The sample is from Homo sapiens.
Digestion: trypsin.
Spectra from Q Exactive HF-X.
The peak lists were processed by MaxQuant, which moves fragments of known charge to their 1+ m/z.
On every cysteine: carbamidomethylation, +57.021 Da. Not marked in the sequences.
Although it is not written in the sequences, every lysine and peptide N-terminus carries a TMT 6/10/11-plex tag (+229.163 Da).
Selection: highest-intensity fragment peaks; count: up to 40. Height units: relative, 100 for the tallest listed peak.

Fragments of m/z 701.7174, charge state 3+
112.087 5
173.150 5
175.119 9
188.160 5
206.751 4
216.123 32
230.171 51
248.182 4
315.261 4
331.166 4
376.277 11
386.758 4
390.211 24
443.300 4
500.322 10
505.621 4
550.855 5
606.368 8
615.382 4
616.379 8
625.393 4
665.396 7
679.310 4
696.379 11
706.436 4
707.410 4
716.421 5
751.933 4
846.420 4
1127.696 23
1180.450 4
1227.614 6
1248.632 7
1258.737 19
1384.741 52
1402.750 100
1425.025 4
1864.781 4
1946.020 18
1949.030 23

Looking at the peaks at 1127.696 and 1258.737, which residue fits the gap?
Delta = 131.041; match: methionine (M) (residue mass 131.040).

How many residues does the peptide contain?
It contains 15 residues.

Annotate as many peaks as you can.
{"175.119": "y1+", "390.211": "y3+", "386.758": "b3++", "443.300": "b4++", "500.322": "b5++", "1127.696": "b6+", "1258.737": "b7+", "665.396": "b8++", "112.087": "imm(R-NH3)", "230.171": "cleaved tag"}

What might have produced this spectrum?
QGKINQMATAPDSQR, 99%

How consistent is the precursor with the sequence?
That is an error of -0.2 ppm, since the calculated m/z is 701.7175.

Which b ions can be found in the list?
b3, b4, b5, b6, b7 and b8.